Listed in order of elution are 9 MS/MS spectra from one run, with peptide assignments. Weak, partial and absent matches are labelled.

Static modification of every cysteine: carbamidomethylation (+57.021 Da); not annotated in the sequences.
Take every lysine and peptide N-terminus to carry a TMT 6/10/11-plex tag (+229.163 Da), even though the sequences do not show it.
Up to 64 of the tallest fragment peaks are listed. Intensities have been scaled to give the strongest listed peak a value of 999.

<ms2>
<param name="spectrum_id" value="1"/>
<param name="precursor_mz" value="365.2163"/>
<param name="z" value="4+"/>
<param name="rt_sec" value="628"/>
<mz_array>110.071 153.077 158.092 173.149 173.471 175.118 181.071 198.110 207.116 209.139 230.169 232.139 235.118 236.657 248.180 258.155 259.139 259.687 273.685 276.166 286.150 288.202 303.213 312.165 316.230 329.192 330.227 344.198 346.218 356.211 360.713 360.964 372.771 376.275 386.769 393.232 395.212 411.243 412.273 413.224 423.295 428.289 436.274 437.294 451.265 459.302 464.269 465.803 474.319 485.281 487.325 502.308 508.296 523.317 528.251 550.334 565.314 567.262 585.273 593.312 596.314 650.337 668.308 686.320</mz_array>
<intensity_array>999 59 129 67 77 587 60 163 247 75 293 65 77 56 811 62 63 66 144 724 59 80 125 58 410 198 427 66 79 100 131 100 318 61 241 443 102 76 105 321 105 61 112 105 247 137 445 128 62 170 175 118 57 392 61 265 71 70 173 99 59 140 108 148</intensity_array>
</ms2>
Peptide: ARSLLTGDHTR with an M+2 precursor [strong]
Modifications: only the fixed ones
Calculated mass: 1454.8157 Da
Matched intensity: 36%
Protein match: DNA polymerase (CTHT_0028750, G0S7T5)
Protein positions: 977-987
Stretches of unproven order: A1-L5
Explained peaks: H immonium = 110.07, y1-NH3 = 158.09, y1 = 175.12, y3-H2O^2 = 198.11, y3^2 = 207.12, whole tag = 230.17, y2-H2O = 258.16, y2-NH3 = 259.14, y2 = 276.17, y3-H2O = 395.21, y3 = 413.22, y4 = 528.25, y5-H2O = 567.26, y5 = 585.27, y6-H2O = 668.31, y6 = 686.32

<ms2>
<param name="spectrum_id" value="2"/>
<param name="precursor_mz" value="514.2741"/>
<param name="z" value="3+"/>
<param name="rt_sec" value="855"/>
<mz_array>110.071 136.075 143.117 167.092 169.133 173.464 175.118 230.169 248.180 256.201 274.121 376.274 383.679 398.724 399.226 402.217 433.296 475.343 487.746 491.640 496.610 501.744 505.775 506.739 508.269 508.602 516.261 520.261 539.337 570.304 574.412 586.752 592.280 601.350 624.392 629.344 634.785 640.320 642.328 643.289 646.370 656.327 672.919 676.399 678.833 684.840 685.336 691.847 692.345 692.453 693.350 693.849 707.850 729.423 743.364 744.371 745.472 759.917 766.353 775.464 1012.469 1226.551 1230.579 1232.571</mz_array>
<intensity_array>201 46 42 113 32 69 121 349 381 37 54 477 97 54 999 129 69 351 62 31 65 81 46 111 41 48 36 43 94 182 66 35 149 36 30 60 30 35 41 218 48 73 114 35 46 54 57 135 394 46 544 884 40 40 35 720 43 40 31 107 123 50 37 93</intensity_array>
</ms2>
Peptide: GDNIDVHYK with a sodium ion in place of a proton (+21.982 Da); the site is not settled [strong]
Protein match: peptidylprolyl isomerase (CTHT_0068320, G0SH14)
Protein positions: 26-34
Explained peaks: H immonium = 110.07, Y immonium = 136.08, whole tag = 230.17, y1 = 376.27, b2 = 402.22, b7^2 = 501.74, precursor-H2O^3 = 508.27, precursor-NH3^3 = 508.60, b3 = 516.26, y2 = 539.34, y7^2 = 570.30, a4 = 601.35, b4 = 629.34, y3 = 676.40, b5 = 766.35, y4 = 775.46

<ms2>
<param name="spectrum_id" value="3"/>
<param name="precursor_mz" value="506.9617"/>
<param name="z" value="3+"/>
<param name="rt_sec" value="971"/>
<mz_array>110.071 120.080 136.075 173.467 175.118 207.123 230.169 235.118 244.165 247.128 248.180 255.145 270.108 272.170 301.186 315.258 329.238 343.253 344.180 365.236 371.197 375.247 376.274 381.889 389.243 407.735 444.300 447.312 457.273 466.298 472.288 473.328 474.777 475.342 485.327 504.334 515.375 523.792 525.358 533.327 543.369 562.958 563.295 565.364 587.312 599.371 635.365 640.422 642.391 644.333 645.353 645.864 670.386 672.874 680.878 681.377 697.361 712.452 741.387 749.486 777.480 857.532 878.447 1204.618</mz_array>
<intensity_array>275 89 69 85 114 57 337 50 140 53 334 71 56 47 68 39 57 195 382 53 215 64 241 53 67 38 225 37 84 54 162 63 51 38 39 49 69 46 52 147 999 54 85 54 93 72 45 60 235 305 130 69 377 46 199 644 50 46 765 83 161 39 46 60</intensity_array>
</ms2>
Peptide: LTVPHPGDVTPR with an M+1 precursor [very strong]
Modifications: only the fixed ones
Calculated mass: 1516.8565 Da
Matched intensity: 51%
Protein match: KH RNA-binding domain-containing protein (CTHT_0029580, G0S8E3)
Protein positions: 941-952
Stretches of unproven order: V9-T10
Explained peaks: H immonium = 110.07, y1 = 175.12, int PH-CO = 207.12, whole tag = 230.17, int PH = 235.12, y2-NH3 = 255.15, int PGD = 270.11, y2 = 272.17, a1 = 315.26, b1 = 343.25, y7^2 = 371.20, b5^2 = 389.24, b2 = 444.30, b7-H2O^2 = 457.27, y4 = 472.29, a3 = 515.38, b8^2 = 523.79, b3-H2O = 525.36, b3 = 543.37, y5 = 587.31, b4 = 640.42, y6 = 644.33, y7 = 741.39, a5 = 749.49, b5 = 777.48, y8 = 878.45

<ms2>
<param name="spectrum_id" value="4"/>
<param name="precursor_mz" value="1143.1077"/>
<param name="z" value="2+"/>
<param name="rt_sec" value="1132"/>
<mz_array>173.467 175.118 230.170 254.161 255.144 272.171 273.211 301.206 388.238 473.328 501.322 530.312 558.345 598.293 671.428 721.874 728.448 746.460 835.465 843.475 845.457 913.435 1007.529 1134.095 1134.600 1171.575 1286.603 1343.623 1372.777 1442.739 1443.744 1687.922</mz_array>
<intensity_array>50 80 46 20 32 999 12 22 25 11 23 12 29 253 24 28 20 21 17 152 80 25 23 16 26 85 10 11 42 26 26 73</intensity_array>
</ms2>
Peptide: ASLGLGN[+0.9840]GKDLSDPNDPR [very strong]
Modifications: deamidation on N7
Calculated mass: 2284.2065 Da
Error: -2.5 ppm
Matched intensity: 89%
Protein match: Rho GDP-dissociation inhibitor-like protein (CTHT_0036910, G0S7N0)
Protein positions: 68-85
Stretches of unproven order: G8-D10, L11-D13, P14-D16
Explained peaks: y1 = 175.12, whole tag = 230.17, y2-H2O = 254.16, y2-NH3 = 255.14, y2 = 272.17, a1 = 273.21, b1 = 301.21, b2 = 388.24, a3 = 473.33, b3 = 501.32, int N[+0.9840]GK = 530.31, b4 = 558.35, y5 = 598.29, b5 = 671.43, y11^2 = 721.87, b6 = 728.45, b13-H2O^2 = 835.47, b7 = 843.48, y8 = 913.44, b16^2 = 1007.53, precursor-H2O^2 = 1134.10, precursor-NH3^2 = 1134.60, b10 = 1372.78, y11 = 1442.74, y11 isotope = 1443.74, b13 = 1687.92

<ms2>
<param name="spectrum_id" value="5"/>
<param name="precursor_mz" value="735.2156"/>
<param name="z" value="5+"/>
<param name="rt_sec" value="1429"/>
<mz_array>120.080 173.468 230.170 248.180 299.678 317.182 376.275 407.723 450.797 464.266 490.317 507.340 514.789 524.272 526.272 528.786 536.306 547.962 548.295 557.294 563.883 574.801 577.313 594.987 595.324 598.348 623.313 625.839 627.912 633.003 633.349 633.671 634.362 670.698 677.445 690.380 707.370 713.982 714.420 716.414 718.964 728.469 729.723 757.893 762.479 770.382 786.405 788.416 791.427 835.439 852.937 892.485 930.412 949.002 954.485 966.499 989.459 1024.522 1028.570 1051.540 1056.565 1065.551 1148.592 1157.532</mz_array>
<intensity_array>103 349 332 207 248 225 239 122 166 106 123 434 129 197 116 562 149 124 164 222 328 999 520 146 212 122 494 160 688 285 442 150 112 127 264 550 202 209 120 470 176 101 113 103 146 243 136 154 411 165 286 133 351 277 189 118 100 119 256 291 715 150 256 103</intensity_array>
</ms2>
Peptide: DKVVLIQVTSPTNIEEEKEDPENK with an M+1 precursor [very strong]
Modifications: only the fixed ones
Calculated mass: 3670.0488 Da
Matched intensity: 25%
Protein match: Trehalose-6-phosphate synthase-like protein (CTHT_0049680, G0SBC0)
Protein positions: 495-518
Stretches of unproven order: D1-V4, T9-S10, P11-T12, N13-I14, E16-D20, P21-E22
Explained peaks: whole tag = 230.17, y1 = 376.28, b4^2 = 450.80, y2 = 490.32, b5^2 = 507.34, b6^2 = 563.88, b7^2 = 627.91, b8^2 = 677.45, y4 = 716.41, b9-H2O^2 = 718.96, b10-H2O^2 = 762.48, y9^2 = 788.42, y10^2 = 852.94, y12^2 = 966.50, y14^2 = 1065.55

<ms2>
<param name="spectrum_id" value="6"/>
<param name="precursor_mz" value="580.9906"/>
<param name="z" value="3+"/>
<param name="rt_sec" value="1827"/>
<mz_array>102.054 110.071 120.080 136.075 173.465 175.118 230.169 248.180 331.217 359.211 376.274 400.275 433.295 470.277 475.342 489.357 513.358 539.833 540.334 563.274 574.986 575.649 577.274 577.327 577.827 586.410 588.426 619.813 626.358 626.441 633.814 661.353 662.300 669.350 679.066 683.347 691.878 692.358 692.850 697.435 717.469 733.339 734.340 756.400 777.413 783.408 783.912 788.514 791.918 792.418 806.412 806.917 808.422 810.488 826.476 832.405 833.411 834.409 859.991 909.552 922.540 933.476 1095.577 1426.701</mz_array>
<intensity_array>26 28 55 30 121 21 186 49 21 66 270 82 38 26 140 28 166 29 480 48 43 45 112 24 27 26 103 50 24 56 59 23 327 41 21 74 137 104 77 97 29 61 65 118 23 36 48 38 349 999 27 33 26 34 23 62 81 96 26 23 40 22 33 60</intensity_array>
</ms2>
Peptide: EMGDAVVAELVK with a sodium ion in place of a proton (+21.982 Da); the site is not settled [strong]
Protein match: 3-isopropylmalate dehydrogenase (CTHT_0023800, G0S522)
Protein positions: 1140-1151
Explained peaks: E immonium = 102.05, whole tag = 230.17, a1 = 331.22, b1 = 359.21, y1 = 376.27, y2 = 475.34, y8^2 = 540.33, precursor-H2O^3 = 574.99, y3 = 588.43, y10^2 = 626.36, b4 = 662.30, y11^2 = 691.88, b5 = 733.34, y5 = 810.49, b6 = 832.41, y6 = 909.55

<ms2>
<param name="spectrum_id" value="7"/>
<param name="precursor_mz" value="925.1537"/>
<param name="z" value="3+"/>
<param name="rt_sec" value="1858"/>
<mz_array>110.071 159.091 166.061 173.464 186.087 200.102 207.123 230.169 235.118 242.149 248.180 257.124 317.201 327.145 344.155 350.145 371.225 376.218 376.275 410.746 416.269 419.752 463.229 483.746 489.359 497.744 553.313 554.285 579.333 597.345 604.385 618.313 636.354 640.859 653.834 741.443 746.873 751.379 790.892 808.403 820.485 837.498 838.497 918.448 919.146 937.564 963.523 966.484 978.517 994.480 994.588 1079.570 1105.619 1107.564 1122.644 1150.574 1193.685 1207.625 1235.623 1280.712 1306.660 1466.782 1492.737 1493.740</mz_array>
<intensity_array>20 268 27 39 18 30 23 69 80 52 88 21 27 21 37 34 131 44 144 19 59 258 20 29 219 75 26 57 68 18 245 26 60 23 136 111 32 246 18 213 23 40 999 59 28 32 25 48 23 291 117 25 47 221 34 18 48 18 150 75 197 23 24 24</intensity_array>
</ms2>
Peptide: SVYGN[+0.9840]GWLQAWSAQGVPHDIK with an M+1 precursor [strong]
Modifications: deamidation on N5
Calculated mass: 2771.4437 Da
Matched intensity: 87%
Protein match: Carboxylic ester hydrolase (CTHT_0019650, G0S349)
Protein positions: 263-283
Stretches of unproven order: none
Explained peaks: H immonium = 110.07, W immonium = 159.09, int QG = 186.09, int QA = 200.10, int PH-CO = 207.12, whole tag = 230.17, int PH = 235.12, int LQ = 242.15, int AQG = 257.12, b1 = 317.20, int SAQG = 344.16, int PHD = 350.15, y4^2 = 371.23, y1 = 376.28, y5-H2O^2 = 410.75, b2 = 416.27, y5^2 = 419.75, int PHDI = 463.23, y2 = 489.36, y8-NH3^2 = 553.31, b3 = 579.33, y9^2 = 597.35, y3 = 604.39, b4 = 636.35, y10^2 = 640.86, y4 = 741.44, b5 = 751.38, b6 = 808.40, y5-H2O = 820.49, y5 = 838.50, precursor-NH3^3 = 919.15, y6 = 937.56, a7 = 966.48, b7 = 994.48, y7 = 994.59, a8 = 1079.57, y8-NH3 = 1105.62, b8 = 1107.56, y8 = 1122.64, y9 = 1193.69, a9 = 1207.63, b9 = 1235.62, y10 = 1280.71, b10 = 1306.66, y11 = 1466.78, b11 = 1492.74, b11 isotope = 1493.74

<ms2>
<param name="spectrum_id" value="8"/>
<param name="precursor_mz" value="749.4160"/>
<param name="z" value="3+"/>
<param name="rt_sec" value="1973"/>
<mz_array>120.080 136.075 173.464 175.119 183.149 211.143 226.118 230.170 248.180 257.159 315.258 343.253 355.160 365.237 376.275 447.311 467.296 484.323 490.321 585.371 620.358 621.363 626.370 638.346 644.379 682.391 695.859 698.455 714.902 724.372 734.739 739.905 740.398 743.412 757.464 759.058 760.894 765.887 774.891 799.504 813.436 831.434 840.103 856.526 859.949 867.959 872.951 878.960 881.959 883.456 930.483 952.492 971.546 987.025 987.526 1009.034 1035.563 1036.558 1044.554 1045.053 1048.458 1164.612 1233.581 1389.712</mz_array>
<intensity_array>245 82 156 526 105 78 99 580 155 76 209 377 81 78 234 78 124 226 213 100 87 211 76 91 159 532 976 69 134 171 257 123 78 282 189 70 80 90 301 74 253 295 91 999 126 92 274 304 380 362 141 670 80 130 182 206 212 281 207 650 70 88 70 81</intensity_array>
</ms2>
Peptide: EAITIVPQEPTLFMGTIR with an M+1 precursor [weak]; alternatively EAITIVPQ[+0.9840]EPTLFMGTIR [very weak]
Deamidation and a 13C precursor both add about 1 Da.
Explained peaks for the leading candidate: F immonium = 120.08, y1 = 175.12, whole tag = 230.17, int PQE = 355.16, b4-H2O = 626.37, b4 = 644.38, y6 = 724.37, precursor-NH3^3 = 743.41, b5 = 757.46, b6 = 856.53, y9 = 1035.56, y9 isotope = 1036.56, y10 = 1164.61, y12 = 1389.71

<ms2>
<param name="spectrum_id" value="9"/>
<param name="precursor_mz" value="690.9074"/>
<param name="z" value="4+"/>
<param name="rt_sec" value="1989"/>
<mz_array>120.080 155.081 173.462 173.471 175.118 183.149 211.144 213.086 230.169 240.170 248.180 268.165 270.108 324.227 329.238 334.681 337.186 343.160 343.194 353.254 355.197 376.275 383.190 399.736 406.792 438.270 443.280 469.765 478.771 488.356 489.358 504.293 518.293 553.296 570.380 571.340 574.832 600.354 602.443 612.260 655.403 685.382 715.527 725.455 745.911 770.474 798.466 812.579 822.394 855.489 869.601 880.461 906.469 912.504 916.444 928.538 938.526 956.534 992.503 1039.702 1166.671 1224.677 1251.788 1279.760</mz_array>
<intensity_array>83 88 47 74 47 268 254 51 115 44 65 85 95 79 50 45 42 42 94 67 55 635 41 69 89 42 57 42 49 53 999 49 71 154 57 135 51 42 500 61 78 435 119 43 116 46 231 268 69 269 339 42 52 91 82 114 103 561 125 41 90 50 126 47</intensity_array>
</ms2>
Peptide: VNQNLGTPIINDPDGLGPLILK with an M+1 precursor [very strong]
Modifications: only the fixed ones
Calculated mass: 2758.5999 Da
Matched intensity: 77%
Protein match: DNA-directed RNA polymerase II subunit RPB3 (CTHT_0016050, G0S256)
Protein positions: 136-157
Stretches of unproven order: P8-I9, N11-D12, P13-D14, G15-L16
Explained peaks: int GP = 155.08, int PI-CO = 183.15, int PI = 211.14, int DP = 213.09, whole tag = 230.17, int LGP = 268.17, int PDG = 270.11, int PII = 324.23, b1 = 329.24, int IND = 343.16, y1 = 376.28, int PDGL = 383.19, y5^2 = 406.79, int PIIN = 438.27, b2 = 443.28, y2 = 489.36, int PIIND = 553.30, b3 = 571.34, y3 = 602.44, b4 = 685.38, y4 = 715.53, a5 = 770.47, b5 = 798.47, y5 = 812.58, b6 = 855.49, y6 = 869.60, a7 = 928.54, b7-H2O = 938.53, b7 = 956.53, y8 = 1039.70, b9 = 1166.67, y10 = 1251.79, b10 = 1279.76

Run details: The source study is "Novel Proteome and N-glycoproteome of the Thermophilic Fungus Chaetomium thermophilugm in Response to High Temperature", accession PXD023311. Sample organism: Thermochaetoides thermophila. Conditions of this sample: strain: CGMCC 3.17990; material: mycelium; medium: CCM medium; time: 3 days growth; temperature: 30, 50 and 55 °C mixed in one TMT set; fraction: 12. Proteins were proteolysed with trypsin. Run on Q Exactive Plus, fragmented with HCD.